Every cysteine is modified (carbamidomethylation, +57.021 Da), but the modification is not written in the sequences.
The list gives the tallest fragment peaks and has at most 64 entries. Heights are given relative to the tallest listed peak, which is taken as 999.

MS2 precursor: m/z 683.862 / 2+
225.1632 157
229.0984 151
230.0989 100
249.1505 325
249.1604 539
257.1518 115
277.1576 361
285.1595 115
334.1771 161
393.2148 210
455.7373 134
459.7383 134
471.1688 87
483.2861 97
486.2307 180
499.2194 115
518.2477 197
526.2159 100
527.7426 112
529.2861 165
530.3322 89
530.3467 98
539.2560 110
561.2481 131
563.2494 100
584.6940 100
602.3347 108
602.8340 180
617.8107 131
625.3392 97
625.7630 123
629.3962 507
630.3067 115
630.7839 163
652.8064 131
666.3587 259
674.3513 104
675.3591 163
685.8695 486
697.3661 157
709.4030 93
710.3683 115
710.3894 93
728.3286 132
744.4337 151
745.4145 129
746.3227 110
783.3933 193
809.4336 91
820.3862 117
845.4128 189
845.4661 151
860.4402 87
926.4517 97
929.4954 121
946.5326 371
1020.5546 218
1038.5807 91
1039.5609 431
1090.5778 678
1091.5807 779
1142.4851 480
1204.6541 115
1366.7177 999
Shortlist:
1. YIGSTTDVVNAVK (99%)
Mods: none; Molecular formula: C60H99N15O21; Monoisotopic mass: 1365.7140 Da; Matched intensity: 40%; Backbone bonds with an ion: 8 of 12; Protein: TonB-dependent outer membrane receptor (CCNA_01695, A0A0H3C771); Protein positions: 890-902; Organism: Caulobacter vibrioides
Assignments:
ion	m/z
y_5	530.3322
y_6 +V	629.3962
y_7 +D	744.4337
y_8 +T	845.4661
y_9 +T	946.5326
y_11 +GS	1090.5778
y_12^2 +I	602.3347
b_2 +YI	277.1576
b_3 +G	334.1771
y_9-NH3	929.4954
a_2	249.1604
p-NH3^2	675.3591
p	1366.7177
y_11 iso1	1091.5807

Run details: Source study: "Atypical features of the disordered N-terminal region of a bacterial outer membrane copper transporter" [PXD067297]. Origin (species): Caulobacter vibrioides NA1000. Conditions of this sample: strain: NA1000; medium: PYE. The peptides result from digestion with trypsin. Which instrument? timsTOF Pro.